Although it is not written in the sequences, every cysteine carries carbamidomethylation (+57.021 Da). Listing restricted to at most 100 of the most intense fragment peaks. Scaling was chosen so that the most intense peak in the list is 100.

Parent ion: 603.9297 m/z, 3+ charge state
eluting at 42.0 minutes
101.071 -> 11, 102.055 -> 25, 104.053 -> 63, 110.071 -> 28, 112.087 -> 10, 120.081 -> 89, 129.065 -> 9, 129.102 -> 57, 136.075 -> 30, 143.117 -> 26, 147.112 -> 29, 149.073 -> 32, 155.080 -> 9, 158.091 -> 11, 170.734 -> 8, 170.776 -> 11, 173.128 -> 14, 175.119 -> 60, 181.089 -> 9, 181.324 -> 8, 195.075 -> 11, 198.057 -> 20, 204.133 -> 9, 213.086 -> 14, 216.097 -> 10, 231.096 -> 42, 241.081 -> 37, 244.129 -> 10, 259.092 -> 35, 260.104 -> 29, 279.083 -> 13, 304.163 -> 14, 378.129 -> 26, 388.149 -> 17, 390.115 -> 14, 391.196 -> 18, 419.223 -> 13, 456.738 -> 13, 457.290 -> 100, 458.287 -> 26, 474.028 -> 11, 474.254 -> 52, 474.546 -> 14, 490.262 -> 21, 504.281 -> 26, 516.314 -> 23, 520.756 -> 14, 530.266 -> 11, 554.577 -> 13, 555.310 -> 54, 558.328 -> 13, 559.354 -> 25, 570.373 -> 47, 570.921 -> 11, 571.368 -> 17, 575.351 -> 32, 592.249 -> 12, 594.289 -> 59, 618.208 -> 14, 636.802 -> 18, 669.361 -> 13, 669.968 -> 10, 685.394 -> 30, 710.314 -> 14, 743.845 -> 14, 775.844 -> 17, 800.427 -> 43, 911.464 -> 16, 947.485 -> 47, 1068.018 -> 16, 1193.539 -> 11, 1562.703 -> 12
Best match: MQMM[+15.9949]MTEGGQHLSQGK - 0.75; or MQM[+15.9949]MMTEGGQHLSQGK - 0.15; or MQMMM[+15.9949]TEGGQHLSQGK - 0.05
Too few site-determining ions to place the modification firmly.
From protein: Cellulose synthase (AXG93_702s1210, A0A176W919) | Position in protein: 244-259 | Observed mass: 1808.767 Da
Assignments (best match): 147.112 [y1], 204.133 [y2], 419.223 [y4], 669.361 [y6], 911.464 [y9], 520.756 [y10^2], 636.802 [y12^2], 710.314 [y13^2], 775.844 [y14^2], 260.104 [b2], 129.102 [y1-H2O], 101.071 [imm(Q)], 102.055 [imm(E)], 104.053 [imm(M)], 110.071 [imm(H)]
Apparently also in the isolation window: EEFDDLPGKR, 2+, precursor 603.29. Ions: 175.119 [y1], 259.092 [b2], 570.373 [y5], 685.394 [y6], 800.427 [y7], 947.485 [y8]

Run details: The biological material was derived from Marchantia polymorpha. Conditions of this sample: run type: fraction series; material: thallus with rhizoids; pooled conditions: Tak-1, Tak-2, Mpfer-1, Mpmri-1; extract: strong cation exchange fractionation; fraction: SCX fraction 7. Proteolysis was carried out with trypsin. Spectra from Q Exactive Plus, fragmentation method HCD.